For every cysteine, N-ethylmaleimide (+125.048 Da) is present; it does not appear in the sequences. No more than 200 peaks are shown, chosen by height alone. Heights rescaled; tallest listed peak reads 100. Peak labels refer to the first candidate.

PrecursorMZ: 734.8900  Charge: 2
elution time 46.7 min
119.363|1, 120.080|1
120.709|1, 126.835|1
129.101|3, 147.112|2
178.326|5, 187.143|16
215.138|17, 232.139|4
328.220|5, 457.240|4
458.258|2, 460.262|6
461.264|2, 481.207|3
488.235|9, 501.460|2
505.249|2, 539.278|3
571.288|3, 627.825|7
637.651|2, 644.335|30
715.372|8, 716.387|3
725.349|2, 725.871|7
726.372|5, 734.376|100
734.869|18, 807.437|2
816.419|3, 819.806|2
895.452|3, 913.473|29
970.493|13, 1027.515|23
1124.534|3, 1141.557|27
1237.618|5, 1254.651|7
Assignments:
232.139: y2 +GR
644.335: y6
715.372: y7 +A
816.419: y8 +T
913.473: y9 +P
457.240: y9 2+
970.493: y10 +G
1027.515: y11 +G
1141.557: y12 +N
571.288: y12 2+
1254.651: y13 +L
627.825: y13 2+
215.138: b2 +TL
328.220: b3 +L
1124.534: y12-NH3
539.278: b6-NH3
807.437: b9-H2O
187.143: a2
Proposed peptide: TLLNGGPTAPVSEGR - 99%
Modified residues: none
Explained intensity: 52%
Protein: Sugar phosphate transporter domain-containing protein (FGENESH: predicted gene_6.353, A0A0K3CGC0)
Protein positions: 40-54
Residues the ladder does not order: T1-L2, P10-E13, G14-R15

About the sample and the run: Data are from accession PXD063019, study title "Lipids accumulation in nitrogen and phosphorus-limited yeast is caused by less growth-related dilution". The study covers Yarrowia lipolytica and Rhodotorula toruloides. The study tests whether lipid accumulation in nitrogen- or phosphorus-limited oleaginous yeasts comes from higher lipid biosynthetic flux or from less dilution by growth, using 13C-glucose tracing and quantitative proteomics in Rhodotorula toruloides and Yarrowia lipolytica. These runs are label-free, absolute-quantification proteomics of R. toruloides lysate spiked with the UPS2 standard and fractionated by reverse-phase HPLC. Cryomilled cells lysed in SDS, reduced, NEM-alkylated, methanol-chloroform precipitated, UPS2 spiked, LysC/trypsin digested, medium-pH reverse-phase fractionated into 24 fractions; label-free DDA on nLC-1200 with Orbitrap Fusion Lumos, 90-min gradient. Sample details: strain: IFO0880; material: cells; method: label-free data-dependent acquisition, Orbitrap Fusion Lumos. The enzyme used for digestion was trypsin. Precursor fragmentation: HCD.